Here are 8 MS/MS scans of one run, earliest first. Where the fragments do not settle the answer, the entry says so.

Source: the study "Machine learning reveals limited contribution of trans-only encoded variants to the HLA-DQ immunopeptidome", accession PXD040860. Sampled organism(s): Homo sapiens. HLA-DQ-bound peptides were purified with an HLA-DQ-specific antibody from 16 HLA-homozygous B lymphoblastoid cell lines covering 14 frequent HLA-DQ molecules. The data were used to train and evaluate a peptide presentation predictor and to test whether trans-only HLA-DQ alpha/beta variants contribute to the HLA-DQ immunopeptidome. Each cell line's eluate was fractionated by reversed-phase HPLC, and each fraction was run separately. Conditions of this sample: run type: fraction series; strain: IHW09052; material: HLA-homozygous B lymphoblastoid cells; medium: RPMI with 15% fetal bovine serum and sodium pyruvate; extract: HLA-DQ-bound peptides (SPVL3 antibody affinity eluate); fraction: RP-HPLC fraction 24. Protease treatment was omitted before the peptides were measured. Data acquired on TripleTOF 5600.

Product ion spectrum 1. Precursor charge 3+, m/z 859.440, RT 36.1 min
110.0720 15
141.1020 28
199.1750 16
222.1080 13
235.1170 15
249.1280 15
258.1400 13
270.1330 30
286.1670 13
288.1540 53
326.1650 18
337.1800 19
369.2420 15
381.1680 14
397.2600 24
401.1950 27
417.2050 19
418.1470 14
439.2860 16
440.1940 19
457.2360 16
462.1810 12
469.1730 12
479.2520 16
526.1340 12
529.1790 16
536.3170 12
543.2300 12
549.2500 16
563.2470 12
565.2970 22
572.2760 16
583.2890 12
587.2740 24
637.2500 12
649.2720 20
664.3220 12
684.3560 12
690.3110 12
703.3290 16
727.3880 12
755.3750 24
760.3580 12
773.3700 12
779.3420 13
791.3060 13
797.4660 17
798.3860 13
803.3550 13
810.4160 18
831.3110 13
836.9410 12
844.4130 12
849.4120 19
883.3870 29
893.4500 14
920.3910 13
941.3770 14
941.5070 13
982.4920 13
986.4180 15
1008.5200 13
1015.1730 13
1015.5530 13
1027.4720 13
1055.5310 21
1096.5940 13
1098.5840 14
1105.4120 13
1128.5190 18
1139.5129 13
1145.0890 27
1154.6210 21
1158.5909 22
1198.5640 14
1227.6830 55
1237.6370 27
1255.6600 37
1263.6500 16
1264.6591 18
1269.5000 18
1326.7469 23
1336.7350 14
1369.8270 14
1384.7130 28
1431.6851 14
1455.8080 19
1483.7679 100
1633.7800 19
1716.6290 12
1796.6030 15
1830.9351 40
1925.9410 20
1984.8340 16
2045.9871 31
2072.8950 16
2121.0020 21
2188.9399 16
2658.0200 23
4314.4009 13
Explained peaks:
- 288.1540: y3 +PAT
- 417.2050: y4 +E
- 326.1650: b3 +VPE
- 797.4660: b7
- 1154.6210: b11
- 1255.6600: b12 +T
- 1483.7679: b14 +VE
- 1830.9351: b17 +YAL
- 1145.0890: b21^2
- 2121.0020: y20-17
- 1237.6370: b12-18
- 1336.7350: b13-18
Rank 1: VPEITRTVSGNTVEYALTDLEPAT (confidence 90%)
Chemical formula: C112H182N28O41 | Explained intensity: 21% | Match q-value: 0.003 | Protein: Tenascin (TNC, P24821)

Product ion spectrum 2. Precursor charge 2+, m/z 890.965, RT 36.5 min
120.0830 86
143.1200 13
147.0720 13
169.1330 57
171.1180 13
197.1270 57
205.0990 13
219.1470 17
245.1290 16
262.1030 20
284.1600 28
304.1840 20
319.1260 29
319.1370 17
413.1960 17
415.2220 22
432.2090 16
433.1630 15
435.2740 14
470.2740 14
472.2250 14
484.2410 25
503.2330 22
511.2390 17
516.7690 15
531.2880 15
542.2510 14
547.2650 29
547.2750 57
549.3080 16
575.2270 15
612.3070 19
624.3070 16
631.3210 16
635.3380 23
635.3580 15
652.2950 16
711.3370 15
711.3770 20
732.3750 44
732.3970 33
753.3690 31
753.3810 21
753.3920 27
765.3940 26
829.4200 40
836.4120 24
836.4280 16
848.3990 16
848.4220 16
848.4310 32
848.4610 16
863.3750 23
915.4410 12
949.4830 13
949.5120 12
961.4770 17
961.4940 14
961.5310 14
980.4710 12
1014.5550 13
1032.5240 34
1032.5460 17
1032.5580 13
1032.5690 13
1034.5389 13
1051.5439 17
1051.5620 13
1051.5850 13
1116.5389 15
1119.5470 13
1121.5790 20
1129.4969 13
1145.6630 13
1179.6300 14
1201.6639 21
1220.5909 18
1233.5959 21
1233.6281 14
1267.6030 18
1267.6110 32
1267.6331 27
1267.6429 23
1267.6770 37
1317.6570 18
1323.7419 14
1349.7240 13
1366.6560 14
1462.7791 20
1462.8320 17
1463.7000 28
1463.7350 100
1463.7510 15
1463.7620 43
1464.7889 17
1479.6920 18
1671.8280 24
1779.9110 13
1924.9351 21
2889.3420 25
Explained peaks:
- 262.1030: y2 +DQ
- 319.1260: y3 +G
- 432.2090: y4 +L
- 753.3920: y7 +HLA
- 1051.5620: y10 +AQV
- 1267.6331: y12 +SE
- 1463.7510: y14 +PV
- 732.3750: y14^2
- 1349.7240: b13
- 1034.5389: y10-17
- 143.1200: a2
- 120.0830: imm. F
Rank 1: GLFPVSEAQVHLALGDQ (confidence 90%)
Chemical formula: C80H125N21O25 | Explained intensity: 14% | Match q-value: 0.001 | Protein: Intercellular adhesion molecule 1 (ICAM1, P05362)

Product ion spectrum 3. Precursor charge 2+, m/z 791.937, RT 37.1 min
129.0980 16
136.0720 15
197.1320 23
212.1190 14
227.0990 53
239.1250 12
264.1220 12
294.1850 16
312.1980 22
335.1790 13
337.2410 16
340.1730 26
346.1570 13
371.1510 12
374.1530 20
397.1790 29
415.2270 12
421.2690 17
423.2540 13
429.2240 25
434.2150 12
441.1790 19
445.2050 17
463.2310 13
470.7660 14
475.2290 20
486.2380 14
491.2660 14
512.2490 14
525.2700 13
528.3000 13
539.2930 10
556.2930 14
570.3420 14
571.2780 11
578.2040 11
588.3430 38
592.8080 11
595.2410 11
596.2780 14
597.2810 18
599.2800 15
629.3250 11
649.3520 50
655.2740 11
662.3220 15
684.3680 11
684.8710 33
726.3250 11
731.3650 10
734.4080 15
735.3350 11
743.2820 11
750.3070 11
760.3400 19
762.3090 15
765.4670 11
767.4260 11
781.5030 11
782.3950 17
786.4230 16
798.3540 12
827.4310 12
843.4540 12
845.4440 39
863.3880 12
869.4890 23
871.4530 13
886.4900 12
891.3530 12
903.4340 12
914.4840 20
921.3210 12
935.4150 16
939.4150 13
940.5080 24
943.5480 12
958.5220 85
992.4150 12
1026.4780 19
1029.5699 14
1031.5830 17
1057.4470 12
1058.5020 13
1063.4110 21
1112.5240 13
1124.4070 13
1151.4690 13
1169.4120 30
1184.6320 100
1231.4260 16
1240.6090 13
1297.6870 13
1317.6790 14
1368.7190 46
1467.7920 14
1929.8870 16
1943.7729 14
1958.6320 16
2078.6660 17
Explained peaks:
- 528.3000: y5
- 588.3430: b5
- 786.4230: b7 +PT
- 958.5220: b9 +TA
- 1184.6320: b11 +PE
- 1297.6870: b12 +I
- 1368.7190: b13 +A
- 1467.7920: b14 +V
- 869.4890: b8-18
- 940.5080: b9-18
- 136.0720: imm. Y
Rank 1: IPITYPTTAPEIAVP (confidence 98%)
Chemical formula: C75H119N15O22 | Explained intensity: 21% | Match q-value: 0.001 | Protein: Ubiquitin-fold modifier-conjugating enzyme 1 (UFC1, Q9Y3C8)

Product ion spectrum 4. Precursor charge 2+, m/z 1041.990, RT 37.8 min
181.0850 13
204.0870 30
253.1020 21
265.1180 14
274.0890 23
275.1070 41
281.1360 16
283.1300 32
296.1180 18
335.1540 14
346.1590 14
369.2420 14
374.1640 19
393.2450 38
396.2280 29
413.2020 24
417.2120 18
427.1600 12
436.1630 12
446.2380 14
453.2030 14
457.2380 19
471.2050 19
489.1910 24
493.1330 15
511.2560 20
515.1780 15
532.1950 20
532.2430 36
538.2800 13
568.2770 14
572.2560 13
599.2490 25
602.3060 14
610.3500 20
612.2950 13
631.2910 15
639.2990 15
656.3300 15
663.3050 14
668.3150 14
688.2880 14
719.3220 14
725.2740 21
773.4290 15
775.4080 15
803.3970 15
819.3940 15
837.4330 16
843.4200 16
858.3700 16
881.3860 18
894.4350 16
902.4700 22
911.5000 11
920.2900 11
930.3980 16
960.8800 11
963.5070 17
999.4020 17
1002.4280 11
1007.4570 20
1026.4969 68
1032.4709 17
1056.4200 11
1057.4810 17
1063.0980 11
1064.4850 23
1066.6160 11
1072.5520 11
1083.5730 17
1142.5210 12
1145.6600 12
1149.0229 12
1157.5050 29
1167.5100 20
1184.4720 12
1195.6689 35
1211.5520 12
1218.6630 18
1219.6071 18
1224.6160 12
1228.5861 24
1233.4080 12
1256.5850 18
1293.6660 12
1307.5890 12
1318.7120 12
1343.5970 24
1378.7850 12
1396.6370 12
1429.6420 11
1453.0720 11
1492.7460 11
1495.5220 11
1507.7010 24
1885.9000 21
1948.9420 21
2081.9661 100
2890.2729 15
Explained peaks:
- 631.2910: y5
- 1026.4969: y9
- 1343.5970: y12 +DSD
- 393.2450: b4
- 1057.4810: b10
- 1211.5520: y11-17
- 1396.6370: y13-18
Rank 1: VPVPEFADSDPANIVHDFN (confidence 60%)

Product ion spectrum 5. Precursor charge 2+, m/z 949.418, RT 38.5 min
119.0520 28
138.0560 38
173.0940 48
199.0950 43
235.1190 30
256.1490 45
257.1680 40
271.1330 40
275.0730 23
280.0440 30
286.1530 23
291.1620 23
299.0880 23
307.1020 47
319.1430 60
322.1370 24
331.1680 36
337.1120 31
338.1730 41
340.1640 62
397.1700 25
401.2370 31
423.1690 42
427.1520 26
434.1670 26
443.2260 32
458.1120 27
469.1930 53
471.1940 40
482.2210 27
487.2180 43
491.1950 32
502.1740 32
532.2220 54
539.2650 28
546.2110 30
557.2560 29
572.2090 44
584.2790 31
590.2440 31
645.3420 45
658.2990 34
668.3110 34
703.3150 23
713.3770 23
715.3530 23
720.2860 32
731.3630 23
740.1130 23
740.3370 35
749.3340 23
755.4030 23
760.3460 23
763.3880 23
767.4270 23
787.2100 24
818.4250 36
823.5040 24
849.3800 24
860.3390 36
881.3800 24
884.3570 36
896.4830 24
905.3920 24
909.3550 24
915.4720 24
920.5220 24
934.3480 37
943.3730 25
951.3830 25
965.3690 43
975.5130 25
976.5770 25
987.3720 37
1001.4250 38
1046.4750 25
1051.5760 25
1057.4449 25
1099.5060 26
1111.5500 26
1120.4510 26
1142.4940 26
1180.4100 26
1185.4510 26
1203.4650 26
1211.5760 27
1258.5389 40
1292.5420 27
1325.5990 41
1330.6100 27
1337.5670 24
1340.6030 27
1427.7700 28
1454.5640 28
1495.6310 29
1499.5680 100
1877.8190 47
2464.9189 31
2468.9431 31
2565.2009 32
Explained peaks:
- 173.0940: y2 +PG
- 539.2650: b7
- 668.3110: b8 +E
- 884.3570: b10 +ES
- 987.3720: b11 +C
- 1499.5680: b15
- 1203.4650: b13-18
Rank 1: GPGGQAAEESCFSYDILPG (confidence 90%)
Chemical formula: C82H120N20O30S | Explained intensity: 10% | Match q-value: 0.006 | Protein: Disintegrin and metalloproteinase domain-containing protein 8 (ADAM8, P78325)

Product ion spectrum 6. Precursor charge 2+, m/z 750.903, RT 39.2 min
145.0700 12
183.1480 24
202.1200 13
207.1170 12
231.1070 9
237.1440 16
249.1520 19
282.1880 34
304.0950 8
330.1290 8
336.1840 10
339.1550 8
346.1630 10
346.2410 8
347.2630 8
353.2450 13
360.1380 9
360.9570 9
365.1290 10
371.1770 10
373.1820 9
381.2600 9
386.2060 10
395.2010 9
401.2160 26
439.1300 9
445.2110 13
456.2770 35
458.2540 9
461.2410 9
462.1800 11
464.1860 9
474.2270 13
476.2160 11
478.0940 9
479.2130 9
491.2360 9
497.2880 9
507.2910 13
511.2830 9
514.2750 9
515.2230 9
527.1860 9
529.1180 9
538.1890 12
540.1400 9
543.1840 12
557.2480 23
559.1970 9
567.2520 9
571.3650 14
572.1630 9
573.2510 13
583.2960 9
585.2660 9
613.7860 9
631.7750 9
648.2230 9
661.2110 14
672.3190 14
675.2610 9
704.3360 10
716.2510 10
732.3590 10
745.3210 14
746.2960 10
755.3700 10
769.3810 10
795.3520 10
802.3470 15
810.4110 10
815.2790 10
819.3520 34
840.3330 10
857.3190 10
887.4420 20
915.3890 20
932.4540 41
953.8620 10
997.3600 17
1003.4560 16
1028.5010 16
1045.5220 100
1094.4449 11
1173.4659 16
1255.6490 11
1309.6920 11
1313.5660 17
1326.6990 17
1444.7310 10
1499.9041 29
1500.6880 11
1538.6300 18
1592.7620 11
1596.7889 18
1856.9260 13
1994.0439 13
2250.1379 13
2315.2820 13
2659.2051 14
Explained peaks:
- 456.2770: y5
- 672.3190: b6
- 819.3520: b7 +M(+15.99)
- 932.4540: b8 +L
- 1045.5220: b9 +I
- 1255.6490: b11 +PI
- 1326.6990: b12 +A
- 1028.5010: b9-17
- 461.2410: int. SM(+15.99)LI
Rank 1: LLDENSM(+15.99)LIPIAVG (confidence 90%)
Chemical formula: C66H113N15O22S | Explained intensity: 20% | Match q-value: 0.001 | Protein: Lysosome-associated membrane glycoprotein 1 (LAMP1, P11279)

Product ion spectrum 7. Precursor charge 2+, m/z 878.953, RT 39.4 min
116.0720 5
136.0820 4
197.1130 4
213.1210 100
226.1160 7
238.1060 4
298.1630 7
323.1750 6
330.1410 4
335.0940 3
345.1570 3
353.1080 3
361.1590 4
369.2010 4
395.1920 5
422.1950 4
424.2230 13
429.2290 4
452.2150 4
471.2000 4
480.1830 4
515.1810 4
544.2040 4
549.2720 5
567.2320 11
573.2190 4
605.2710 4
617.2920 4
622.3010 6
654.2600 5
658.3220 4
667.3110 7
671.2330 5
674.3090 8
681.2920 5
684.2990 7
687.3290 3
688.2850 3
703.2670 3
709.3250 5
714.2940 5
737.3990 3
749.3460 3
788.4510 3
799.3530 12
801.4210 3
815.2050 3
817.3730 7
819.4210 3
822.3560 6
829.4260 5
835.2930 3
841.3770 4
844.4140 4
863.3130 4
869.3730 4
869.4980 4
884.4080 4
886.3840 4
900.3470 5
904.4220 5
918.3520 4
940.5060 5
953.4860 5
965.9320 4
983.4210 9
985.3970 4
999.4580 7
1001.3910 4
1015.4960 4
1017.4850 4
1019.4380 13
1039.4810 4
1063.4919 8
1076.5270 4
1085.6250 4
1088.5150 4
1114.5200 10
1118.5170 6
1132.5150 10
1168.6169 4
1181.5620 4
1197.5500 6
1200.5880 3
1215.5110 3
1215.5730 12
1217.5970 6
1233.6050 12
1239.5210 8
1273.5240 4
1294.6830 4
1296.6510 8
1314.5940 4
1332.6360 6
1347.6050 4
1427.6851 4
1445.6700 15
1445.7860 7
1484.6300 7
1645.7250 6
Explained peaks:
- 116.0720: y1 +P
- 213.1210: y2 +P
- 567.2320: b5
- 654.2600: b6 +S
- 1019.4380: b9 +YTT
- 1132.5150: b10 +I
- 1332.6360: b12 +TV
- 1085.6250: y10-18
- 1114.5200: b10-18
- 1215.5730: b11-18
- 1427.6851: b13-18
- 452.2150: int. PPQE
Rank 1: DPPQESYTTITVLVPP (confidence 90%)
Chemical formula: C80H125N17O27 | Explained intensity: 29% | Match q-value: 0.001 | Protein: Cell adhesion molecule 1 (CADM1, Q9BY67)

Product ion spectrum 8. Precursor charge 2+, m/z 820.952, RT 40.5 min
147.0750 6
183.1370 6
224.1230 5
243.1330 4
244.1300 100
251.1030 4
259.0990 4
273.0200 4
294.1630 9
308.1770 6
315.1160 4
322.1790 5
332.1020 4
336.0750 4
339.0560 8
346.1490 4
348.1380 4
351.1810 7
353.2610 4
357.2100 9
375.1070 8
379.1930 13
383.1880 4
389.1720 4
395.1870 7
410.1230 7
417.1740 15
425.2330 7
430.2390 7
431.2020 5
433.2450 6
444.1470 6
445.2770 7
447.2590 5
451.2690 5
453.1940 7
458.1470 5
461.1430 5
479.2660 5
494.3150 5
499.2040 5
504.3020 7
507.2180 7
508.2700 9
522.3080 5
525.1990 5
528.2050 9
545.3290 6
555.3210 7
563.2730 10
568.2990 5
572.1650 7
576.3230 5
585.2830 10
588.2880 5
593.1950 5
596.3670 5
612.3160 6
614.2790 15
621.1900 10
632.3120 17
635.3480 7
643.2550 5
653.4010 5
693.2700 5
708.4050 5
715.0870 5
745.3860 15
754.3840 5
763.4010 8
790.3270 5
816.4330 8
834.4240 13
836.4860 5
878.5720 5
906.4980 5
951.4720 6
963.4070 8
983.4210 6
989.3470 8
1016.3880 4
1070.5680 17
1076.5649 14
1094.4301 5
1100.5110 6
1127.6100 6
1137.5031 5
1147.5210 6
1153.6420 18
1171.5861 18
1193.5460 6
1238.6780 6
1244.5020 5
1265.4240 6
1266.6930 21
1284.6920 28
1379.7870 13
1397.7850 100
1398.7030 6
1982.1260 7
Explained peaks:
- 147.0750: y1 +Q
- 244.1300: y2 +P
- 357.2100: y3 +L
- 708.4050: y6 +HTI
- 322.1790: b3 +(-17.03)-QPL
- 379.1930: b4 +G
- 563.2730: b6 +PS
- 763.4010: b8 +SL
- 834.4240: b9 +A
- 1070.5680: b11 +VH
- 1284.6920: b13 +TI
- 1397.7850: b14 +L
- 632.3120: b7-18
- 745.3860: b8-18
- 816.4330: b9-18
- 1266.6930: b13-18
- 1379.7870: b14-18
- 451.2690: int. VHTI
Rank 1: (-17.03)-QPLGPSSLAVHTILPQ (confidence 99%)
Chemical formula: C75H121N19O22 | Explained intensity: 43% | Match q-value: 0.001 | Protein: Neurogenic locus notch homolog protein 1 (NOTCH1, P46531)